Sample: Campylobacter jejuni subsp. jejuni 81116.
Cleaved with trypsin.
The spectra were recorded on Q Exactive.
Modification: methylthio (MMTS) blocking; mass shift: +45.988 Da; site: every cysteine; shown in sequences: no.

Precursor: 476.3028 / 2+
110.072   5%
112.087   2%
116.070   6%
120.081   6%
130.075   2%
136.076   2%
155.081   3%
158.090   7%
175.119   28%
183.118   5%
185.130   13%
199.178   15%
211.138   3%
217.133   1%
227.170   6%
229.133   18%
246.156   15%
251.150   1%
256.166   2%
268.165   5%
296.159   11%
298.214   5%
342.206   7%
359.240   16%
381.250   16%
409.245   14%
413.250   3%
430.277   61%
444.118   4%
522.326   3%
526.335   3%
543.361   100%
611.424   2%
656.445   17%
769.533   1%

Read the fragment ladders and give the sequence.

The precursor ion (m/z 476.3028, charge 2+) has a neutral mass of 950.591 Da.

y-ion series, C-terminus onward, starting at 19.018 (water plus a proton):
y1 175.119: +156.101 = R
y2 246.156: +71.037 = A
y3 359.240: +113.084 = L/I
y4 430.277: +71.037 = A
y5 543.361: +113.084 = L/I
y6 656.445: +113.084 = L/I
y7 769.533: +113.088 = L/I
Taking the last y ion from MH+ leaves 182.07 = residues not identified by this step

Reading from the N-terminal end, the b series starts at a proton (1.007):
b? 296.159: +295.152 = residues not identified by this step
b? 409.245: +113.086 = L/I
b? 522.326: +113.081 = L/I

Combined: <182.07>LLLALAR. These steps give only the mass of each gap. Each L may be isoleucine.

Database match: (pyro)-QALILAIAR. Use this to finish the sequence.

Gap 182.07 -> (pyro)-QA (182.069)
Its calculated mass is 950.591 Da, and the precursor gives 950.591.

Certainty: 0.99
What each peak is: {"175.12": "y1+", "246.16": "y2+", "359.24": "y3+", "430.28": "y4+", "543.36": "y5+", "656.45": "y6+", "769.53": "y7+", "296.16": "b3+", "409.25": "b4+", "522.33": "b5+", "158.09": "y1-NH3+", "413.25": "y4-NH3+", "526.34": "y5-NH3+", "155.08": "a2+", "268.17": "a3+", "381.25": "a4+", "185.13": "internal AL", "256.17": "internal AIA", "298.21": "internal ALI", "112.09": "immonium R-NH3"}